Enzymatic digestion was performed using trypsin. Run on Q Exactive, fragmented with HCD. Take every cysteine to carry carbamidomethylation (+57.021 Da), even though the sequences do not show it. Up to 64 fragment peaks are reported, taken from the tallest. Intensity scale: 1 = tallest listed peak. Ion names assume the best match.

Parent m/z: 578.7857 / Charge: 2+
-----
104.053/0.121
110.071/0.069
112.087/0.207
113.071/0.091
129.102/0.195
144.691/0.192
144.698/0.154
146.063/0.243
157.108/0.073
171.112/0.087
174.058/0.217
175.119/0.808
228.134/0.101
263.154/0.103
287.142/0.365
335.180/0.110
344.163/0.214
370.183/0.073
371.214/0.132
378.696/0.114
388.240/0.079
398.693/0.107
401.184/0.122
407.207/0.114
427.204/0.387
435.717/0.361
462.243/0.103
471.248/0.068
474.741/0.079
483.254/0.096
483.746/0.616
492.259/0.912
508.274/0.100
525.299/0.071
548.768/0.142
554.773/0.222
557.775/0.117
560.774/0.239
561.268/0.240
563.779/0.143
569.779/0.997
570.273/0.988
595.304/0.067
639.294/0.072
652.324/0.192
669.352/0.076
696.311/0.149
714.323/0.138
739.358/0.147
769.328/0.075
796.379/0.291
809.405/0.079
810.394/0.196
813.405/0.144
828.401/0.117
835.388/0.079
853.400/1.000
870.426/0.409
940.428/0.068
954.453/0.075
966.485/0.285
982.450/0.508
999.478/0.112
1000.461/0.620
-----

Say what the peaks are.
853.400: y9-NH3; 569.779: parent-H2O^2; 570.273: parent-NH3^2; 492.259: y10^2; 175.119: y1; 483.746: y10-NH3^2; 982.450: b10; 870.426: y9; 427.204: y9-NH3^2; 287.142: b2; 435.717: y9^2; 796.379: y8-NH3; 966.485: y10-NH3; 146.063: a1; 174.058: b1; 344.163: b3; 112.087: imm. R-NH3; 652.324: y6-NH3; 739.358: y7-NH3; 813.405: y8; 371.214: y3-NH3; 401.184: b4; 104.053: imm. M; 378.696: y7^2; 407.207: y8^2; 335.180: y6^2; 398.693: y8-NH3^2; 228.134: int(LGG); 508.274: y4-NH3; 483.254: y10-H2O^2; 171.112: int(LG); 388.240: y3; 669.352: y6; 954.453: a10; 769.328: b8; 157.108: y1-H2O; 370.183: y7-NH3^2; 525.299: y4; 110.071: imm. H; 595.304: y5-NH3

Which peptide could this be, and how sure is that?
{"[Acetyl]-MLGGSGSHGRR": 0.99}

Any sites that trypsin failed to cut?
1: after R10.

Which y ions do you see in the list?
y1, y3, y4, y6, y7, y8, y9 and y10.

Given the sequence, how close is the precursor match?
The theoretical m/z is 578.7856, which gives an error of +0.1 ppm.

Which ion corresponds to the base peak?
It is y9-NH3 at m/z 853.400: the last 9 residues (GGSGSHGRR), charge 1+ after loss of ammonia.